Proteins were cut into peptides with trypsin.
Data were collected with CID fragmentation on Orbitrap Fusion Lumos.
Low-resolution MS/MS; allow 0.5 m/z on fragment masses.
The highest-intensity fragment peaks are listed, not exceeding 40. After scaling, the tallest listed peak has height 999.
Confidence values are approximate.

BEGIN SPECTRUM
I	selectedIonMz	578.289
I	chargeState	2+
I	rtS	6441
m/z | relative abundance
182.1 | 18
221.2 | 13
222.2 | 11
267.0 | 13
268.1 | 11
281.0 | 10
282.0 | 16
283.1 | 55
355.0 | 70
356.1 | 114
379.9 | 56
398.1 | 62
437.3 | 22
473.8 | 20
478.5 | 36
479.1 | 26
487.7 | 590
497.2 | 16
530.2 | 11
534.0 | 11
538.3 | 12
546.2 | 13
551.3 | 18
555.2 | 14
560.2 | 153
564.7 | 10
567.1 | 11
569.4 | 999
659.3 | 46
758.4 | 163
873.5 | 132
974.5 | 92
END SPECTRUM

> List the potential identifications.
(tmt)-TAQEVDTY, firm, 99%

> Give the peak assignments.
182.1: y1, 283.1: y2, 398.1: y3, 659.3: b4, 758.4: b5, 873.5: b6, 974.5: b7, 479.1: y4-H2O, 569.4: precursor-H2O(2+)

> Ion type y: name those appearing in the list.
y1, y2 and y3.